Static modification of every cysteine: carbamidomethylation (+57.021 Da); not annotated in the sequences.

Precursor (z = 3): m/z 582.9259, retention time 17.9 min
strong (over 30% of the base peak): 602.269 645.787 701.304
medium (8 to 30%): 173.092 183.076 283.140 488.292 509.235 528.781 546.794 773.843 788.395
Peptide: EAGAQSGENDGGADGQKR
Conf.: fairly confident, 90%
Chemical formula: C66H107N25O31; Calculated mass: 1745.7565 Da; Error: -0.3 ppm; Intensity explained: 84%; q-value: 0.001; From protein: RNA polymerase II accessory factor CDC73 (BN1205_107660, B6KRB0); Position in protein: 283-300; Precursor neutral mass: 1745.756 Da; Stretches of unproven order: E1-A2, G3-Q5, G7-E8, N9-D10, G11-D14, G15-R18
What each peak is: 173.092 a2, 183.076 b2-18, 488.292 y4, 509.235 y10^2+, 602.269 y12^2+, 645.787 y13^2+, 701.304 y14-17^2+, 773.843 y16^2+, 788.395 y8

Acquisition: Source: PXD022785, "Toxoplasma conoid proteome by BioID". The sample was taken from Toxoplasma gondii RH. Experimental condition: strain: RH Δku80 TATi; material: tachyzoites; treatment: biotin; dose: 150 µM; time: 24 h; medium: ED1 medium in human foreskin fibroblasts; extract: streptavidin pulldown. Protease for the digest: trypsin. What were the spectra measured on? Q Exactive.